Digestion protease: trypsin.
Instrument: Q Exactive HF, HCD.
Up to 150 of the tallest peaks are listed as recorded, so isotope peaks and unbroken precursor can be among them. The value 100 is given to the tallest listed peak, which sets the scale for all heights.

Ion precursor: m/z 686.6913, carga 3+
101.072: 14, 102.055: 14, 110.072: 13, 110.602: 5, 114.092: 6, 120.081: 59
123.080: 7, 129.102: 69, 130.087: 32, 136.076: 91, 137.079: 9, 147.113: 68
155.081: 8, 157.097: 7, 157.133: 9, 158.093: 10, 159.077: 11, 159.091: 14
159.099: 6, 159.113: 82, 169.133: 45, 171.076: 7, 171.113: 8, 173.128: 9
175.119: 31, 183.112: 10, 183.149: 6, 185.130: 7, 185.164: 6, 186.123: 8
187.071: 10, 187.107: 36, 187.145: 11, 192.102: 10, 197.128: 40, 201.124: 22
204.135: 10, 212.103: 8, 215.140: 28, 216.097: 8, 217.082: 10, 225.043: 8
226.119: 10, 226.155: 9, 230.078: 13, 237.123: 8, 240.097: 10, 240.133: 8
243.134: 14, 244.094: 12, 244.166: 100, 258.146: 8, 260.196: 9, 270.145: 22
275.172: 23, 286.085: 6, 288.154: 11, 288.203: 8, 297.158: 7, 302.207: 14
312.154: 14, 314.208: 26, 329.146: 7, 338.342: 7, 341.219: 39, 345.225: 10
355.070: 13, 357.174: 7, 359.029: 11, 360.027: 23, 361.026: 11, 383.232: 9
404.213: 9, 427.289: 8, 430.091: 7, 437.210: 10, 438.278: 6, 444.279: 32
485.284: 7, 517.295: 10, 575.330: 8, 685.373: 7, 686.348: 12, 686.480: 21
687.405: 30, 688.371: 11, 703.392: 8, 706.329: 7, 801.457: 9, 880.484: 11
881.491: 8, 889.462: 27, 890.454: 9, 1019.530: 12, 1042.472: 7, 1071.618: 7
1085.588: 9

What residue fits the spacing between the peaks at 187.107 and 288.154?
The difference is 101.047, which corresponds to threonine (T), residue mass 101.048.

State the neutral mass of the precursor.
It is 2057.052 Da, since (m/z − 1.00728) × 3 gives that value.

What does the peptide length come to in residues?
Length: 21 residues.

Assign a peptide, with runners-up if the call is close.
SVTILSEGGEPVDASVIEAGK, probability 99%

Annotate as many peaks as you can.
m/z 102.055: Imm-E
m/z 129.102: y1-H2O
m/z 130.087: y1-NH3
m/z 147.113: y1
m/z 159.113: a2
m/z 186.123: y2-H2O
m/z 187.107: b2
m/z 204.135: y2
m/z 244.094: int(EGG)
m/z 258.146: y3-NH3
m/z 270.145: b3-H2O
m/z 275.172: y3
m/z 288.154: b3
m/z 312.154: int(PVD)
m/z 314.208: int(VTI)
m/z 383.232: b4-H2O
m/z 404.213: y4
m/z 427.289: int(VTIL)
m/z 517.295: y5
m/z 703.392: y7
m/z 889.462: y9
m/z 1085.588: y11

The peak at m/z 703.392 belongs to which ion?
The annotation at m/z 703.392 is y7, which stands for the last 7 residues (SVIEAGK), charge 1+.